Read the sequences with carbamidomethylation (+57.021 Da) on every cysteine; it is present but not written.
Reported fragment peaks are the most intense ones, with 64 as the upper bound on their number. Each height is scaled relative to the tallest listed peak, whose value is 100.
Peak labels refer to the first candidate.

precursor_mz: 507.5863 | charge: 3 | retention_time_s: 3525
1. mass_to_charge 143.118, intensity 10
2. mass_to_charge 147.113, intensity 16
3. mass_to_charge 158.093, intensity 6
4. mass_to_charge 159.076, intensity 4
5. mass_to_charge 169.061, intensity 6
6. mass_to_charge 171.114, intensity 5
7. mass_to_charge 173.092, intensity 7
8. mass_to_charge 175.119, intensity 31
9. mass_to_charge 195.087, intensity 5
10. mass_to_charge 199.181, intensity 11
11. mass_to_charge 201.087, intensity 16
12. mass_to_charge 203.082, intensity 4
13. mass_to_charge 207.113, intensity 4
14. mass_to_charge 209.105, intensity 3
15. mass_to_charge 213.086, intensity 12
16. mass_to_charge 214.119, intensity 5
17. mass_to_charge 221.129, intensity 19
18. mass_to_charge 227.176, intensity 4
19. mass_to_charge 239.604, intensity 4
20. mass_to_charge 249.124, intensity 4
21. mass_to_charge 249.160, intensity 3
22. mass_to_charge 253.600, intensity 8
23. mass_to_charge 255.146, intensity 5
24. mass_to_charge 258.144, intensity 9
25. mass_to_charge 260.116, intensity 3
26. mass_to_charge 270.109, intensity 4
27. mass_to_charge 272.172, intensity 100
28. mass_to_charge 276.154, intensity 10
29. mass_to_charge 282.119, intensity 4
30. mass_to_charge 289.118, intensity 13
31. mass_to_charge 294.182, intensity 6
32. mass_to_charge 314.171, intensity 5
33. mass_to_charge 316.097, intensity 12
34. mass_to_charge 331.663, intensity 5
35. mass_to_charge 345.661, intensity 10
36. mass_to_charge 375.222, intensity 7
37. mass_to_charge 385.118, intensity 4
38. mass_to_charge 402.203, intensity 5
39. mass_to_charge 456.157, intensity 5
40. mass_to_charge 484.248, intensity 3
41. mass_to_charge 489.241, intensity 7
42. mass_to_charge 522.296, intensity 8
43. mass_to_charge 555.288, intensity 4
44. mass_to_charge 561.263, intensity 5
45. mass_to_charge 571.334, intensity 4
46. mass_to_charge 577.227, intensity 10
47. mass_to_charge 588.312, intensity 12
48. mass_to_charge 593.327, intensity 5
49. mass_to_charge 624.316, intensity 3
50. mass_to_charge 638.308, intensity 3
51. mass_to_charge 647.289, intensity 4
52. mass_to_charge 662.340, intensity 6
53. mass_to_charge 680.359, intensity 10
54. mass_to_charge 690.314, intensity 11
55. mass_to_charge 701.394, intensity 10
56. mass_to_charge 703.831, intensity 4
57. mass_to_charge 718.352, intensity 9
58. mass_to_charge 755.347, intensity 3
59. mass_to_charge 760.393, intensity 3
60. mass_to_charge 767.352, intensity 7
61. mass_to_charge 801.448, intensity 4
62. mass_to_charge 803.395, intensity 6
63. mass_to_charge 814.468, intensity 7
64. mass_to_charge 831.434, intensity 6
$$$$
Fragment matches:
175.119,y1
272.172,y2
484.248,y4
555.288,y5
718.352,y6
831.434,y7
209.105,b2
253.600,b4++
577.227,b5
289.118,b5++
690.314,b6
345.661,b6++
803.395,b7
402.203,b7++
158.093,y1-NH3
255.146,y2-NH3
199.181,internal-LL-CO
213.086,internal-PD
227.176,internal-LL
Peptide candidates: {"HACHALLYAPDPR": "almost certain"}
Cleavages seen: 9 of 12 | Taxon: Rattus norvegicus | Observed mass: 1519.737 Da
Probable second peptide in the scan: AELLVEQGR [z=2] - b2 201.087, b3 314.171, y4 489.241, y5 588.312, y6 701.394

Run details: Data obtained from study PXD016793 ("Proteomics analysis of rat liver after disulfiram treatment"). Source organism: Rattus norvegicus. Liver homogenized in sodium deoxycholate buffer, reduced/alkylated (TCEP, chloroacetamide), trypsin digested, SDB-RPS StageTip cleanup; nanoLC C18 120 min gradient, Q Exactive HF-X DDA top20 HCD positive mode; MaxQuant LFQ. Recorded for this sample: strain: Sprague-Dawley; material: liver; treatment: disulfiram; dose: 100 mg/kg body weight; medium: standard diet; time: 12 weeks. Proteins were digested with trypsin. For these spectra the fragmentation method was HCD.